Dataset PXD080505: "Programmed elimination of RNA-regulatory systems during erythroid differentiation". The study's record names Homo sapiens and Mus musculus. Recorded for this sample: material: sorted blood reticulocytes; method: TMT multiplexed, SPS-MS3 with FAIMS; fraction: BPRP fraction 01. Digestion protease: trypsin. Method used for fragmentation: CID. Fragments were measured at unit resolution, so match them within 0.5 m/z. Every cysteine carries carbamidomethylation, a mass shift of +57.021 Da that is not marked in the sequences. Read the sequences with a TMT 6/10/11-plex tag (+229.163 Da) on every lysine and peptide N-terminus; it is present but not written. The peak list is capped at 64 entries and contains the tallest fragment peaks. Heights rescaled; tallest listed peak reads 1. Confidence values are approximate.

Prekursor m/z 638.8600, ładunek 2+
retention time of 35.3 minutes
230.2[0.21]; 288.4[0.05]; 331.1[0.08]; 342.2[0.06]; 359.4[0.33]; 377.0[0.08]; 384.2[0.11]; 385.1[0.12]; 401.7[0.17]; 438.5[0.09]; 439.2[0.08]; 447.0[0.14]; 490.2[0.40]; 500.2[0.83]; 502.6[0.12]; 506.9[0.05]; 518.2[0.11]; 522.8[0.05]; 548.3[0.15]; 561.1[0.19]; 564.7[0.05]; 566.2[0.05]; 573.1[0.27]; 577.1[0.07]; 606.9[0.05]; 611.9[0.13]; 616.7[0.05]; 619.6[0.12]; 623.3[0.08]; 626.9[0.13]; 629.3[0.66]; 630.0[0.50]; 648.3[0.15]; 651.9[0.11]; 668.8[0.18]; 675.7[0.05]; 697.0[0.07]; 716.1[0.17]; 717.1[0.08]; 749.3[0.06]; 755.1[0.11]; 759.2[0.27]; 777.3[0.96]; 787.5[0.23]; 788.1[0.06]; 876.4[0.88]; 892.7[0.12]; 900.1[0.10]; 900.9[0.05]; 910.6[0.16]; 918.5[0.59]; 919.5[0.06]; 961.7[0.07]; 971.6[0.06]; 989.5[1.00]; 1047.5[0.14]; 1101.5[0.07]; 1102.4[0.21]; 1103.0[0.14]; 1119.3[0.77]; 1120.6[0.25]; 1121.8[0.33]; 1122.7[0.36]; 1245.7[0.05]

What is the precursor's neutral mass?
1275.705 Da; that is (m/z − 1.00728) times 2.

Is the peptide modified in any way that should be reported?
Nope.

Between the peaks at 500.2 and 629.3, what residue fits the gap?
Subtraction gives 129.1, which matches the residue mass of glutamate (E) (129.0).

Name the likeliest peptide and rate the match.
EMASEVLLR, probability 99%

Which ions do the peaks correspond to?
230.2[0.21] [unknown]; 288.4[0.05] [unknown]; 331.1[0.08] [a1]; 342.2[0.06] [unknown]; 359.4[0.33] [unknown]; 377.0[0.08] [unknown]; 384.2[0.11] [y3-NH3]; 385.1[0.12] [unknown]; 401.7[0.17] [unknown]; 438.5[0.09] [unknown]; 439.2[0.08] [unknown]; 447.0[0.14] [unknown]; 490.2[0.40] [b2]; 500.2[0.83] [y4]; 502.6[0.12] [unknown]; 506.9[0.05] [unknown]; 518.2[0.11] [unknown]; 522.8[0.05] [unknown]; 548.3[0.15] [unknown]; 561.1[0.19] [b3]; 564.7[0.05] [unknown]; 566.2[0.05] [unknown]; 573.1[0.27] [unknown]; 577.1[0.07] [unknown]; 606.9[0.05] [unknown]; 611.9[0.13] [unknown]; 616.7[0.05] [unknown]; 619.6[0.12] [unknown]; 623.3[0.08] [unknown]; 626.9[0.13] [unknown]; 629.3[0.66] [y5]; 630.0[0.50] [precursor-H2O^2]; 648.3[0.15] [b4]; 651.9[0.11] [unknown]; 668.8[0.18] [unknown]; 675.7[0.05] [unknown]; 697.0[0.07] [unknown]; 716.1[0.17] [unknown]; 717.1[0.08] [unknown]; 749.3[0.06] [a5]; 755.1[0.11] [unknown]; 759.2[0.27] [b5-H2O]; 777.3[0.96] [b5]; 787.5[0.23] [y7]; 788.1[0.06] [unknown]; 876.4[0.88] [b6]; 892.7[0.12] [unknown]; 900.1[0.10] [unknown]; 900.9[0.05] [unknown]; 910.6[0.16] [unknown]; 918.5[0.59] [y8]; 919.5[0.06] [y8+i]; 961.7[0.07] [unknown]; 971.6[0.06] [b7-H2O]; 989.5[1.00] [b7]; 1047.5[0.14] [unknown]; 1101.5[0.07] [unknown]; 1102.4[0.21] [b8]; 1103.0[0.14] [unknown]; 1119.3[0.77] [unknown]; 1120.6[0.25] [unknown]; 1121.8[0.33] [unknown]; 1122.7[0.36] [unknown]; 1245.7[0.05] [unknown]